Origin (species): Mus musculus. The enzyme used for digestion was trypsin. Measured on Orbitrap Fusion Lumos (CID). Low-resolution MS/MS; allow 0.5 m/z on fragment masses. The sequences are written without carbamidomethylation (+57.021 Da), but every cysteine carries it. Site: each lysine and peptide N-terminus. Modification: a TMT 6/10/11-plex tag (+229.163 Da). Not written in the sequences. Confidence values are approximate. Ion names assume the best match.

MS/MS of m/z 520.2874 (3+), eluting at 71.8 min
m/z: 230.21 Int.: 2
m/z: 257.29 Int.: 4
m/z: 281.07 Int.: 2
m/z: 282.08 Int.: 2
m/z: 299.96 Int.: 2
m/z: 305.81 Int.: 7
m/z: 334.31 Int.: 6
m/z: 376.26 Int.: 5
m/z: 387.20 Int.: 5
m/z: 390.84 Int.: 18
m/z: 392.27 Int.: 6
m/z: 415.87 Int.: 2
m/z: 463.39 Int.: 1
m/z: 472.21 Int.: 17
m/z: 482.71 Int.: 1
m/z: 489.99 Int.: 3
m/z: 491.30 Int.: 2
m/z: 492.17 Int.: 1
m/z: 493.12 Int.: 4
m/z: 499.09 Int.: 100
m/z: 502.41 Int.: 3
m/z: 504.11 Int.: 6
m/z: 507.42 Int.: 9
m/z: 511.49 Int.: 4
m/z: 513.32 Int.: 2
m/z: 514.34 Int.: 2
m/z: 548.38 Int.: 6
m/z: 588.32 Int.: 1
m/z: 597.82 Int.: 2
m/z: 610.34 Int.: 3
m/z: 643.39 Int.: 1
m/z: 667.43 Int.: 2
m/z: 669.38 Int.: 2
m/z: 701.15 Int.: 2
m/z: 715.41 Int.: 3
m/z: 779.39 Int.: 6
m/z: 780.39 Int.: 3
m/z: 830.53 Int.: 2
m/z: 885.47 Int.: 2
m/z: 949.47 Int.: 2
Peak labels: y2^2 = 257.29, y3^2 = 305.81, y4^2 = 334.31, y1 = 376.26, y5^2 = 390.84, y2 = 513.32, y3 = 610.34, y4 = 667.43, b5 = 779.39, b7 = 949.47
Matches: {"AM(ox)AMELGPHK": "65%", "AMAM(ox)ELGPHK": "35%"}
Species: Mus musculus
Observed mass: 1557.840 Da